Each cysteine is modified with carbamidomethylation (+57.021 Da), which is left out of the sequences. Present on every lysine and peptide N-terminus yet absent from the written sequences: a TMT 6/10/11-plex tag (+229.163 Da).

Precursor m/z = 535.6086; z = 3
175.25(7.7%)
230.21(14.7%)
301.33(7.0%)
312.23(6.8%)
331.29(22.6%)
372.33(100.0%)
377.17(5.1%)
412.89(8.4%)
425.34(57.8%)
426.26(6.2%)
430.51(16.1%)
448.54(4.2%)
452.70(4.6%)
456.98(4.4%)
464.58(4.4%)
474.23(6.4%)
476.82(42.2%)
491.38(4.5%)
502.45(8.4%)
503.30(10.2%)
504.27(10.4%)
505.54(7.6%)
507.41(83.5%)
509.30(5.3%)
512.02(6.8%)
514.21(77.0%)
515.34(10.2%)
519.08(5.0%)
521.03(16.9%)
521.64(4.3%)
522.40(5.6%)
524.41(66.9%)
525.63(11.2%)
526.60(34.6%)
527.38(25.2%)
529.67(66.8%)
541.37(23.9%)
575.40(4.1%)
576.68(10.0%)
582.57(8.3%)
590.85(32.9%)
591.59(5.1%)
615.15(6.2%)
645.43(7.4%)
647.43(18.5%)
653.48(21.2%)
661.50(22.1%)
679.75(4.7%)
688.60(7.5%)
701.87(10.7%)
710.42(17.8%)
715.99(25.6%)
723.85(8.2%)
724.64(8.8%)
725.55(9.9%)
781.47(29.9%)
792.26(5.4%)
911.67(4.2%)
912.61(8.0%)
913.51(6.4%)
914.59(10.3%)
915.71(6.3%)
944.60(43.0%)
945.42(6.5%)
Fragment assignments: 175.25 = y1, 312.23 = y2, 425.34 = y3, 661.50 = y5, 331.29 = y5²⁺, 412.89 = y6²⁺, 448.54 = y7²⁺, 476.82 = y8²⁺, 653.48 = b3, 710.42 = b4, 781.47 = b5, 944.60 = b6, 590.85 = b8²⁺, 647.43 = b9²⁺, 715.99 = b10²⁺, 507.41 = y4-NH3, 524.41 = y4 or b2, 541.37 = y9²⁺ or b7²⁺, 529.67 = precursor-H2O³⁺, 426.26 = y3+i, 945.42 = b6+i
Leading candidate: MYEGAYHVLHR - 99%
PTMs: only the fixed ones | Theoretical neutral mass: 1603.8132 Da | Error: -5.8 ppm | Backbone bonds with an ion: 7 of 10 | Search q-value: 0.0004 | From protein: Monoglyceride lipase (Mgll, O35678) | Residues: 263-273 | Precursor neutral mass: 1603.804 Da

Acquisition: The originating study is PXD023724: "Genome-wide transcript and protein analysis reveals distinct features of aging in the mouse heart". The analysed material came from Mus musculus. Experimental condition: strain: Diversity Outbred; material: heart; mixed in run: 10 mice of ages 6, 12 and 18 months, both sexes. Enzyme used for proteolysis: trypsin. The measurements used Orbitrap Fusion as the mass spectrometer and CID for fragmentation. Expect fragment mass errors of up to 0.5 m/z.